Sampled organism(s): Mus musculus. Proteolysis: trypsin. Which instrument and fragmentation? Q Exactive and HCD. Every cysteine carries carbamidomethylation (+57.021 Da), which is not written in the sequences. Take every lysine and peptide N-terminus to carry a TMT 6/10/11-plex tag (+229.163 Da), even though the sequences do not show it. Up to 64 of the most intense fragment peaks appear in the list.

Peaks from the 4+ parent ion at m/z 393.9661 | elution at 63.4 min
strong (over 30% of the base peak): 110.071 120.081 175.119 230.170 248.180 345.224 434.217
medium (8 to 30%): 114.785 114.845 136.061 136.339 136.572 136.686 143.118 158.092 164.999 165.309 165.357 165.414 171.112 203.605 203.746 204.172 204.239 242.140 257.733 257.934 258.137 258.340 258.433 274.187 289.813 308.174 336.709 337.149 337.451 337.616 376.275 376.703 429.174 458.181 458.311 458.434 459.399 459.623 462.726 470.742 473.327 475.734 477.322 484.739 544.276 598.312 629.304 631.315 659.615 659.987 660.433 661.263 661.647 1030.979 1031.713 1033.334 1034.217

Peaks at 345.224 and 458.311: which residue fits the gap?
The gap is 113.087, which matches leucine or isoleucine (L/I), residue mass 113.084.

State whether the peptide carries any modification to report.
No.

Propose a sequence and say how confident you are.
NRDHDTFLAVR, confident

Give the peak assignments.
imm. F (120.081), y1 (175.119), y3 (345.224), cleaved tag (230.170), imm. H (110.071), b5^2 (434.217), b3^2 (308.174), y4 (458.311), b4^2 (376.703), int. AV-28 (143.118), y2 (274.187), b6-18^2 (475.734), b6^2 (484.739), y1-17 (158.092), int. AV (171.112), b3-17 (598.312), b5^3 (289.813)

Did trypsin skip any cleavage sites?
The chain stayed uncut after R2, which makes 1.

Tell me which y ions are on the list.
y1, y2, y3 and y4.

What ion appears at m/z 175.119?
The identity of the m/z 175.119 peak is y1: the last residue (R), charge 1+.

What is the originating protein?
Vesicular integral-membrane protein VIP36 (Lman2, Q9DBH5), residues 210 to 220.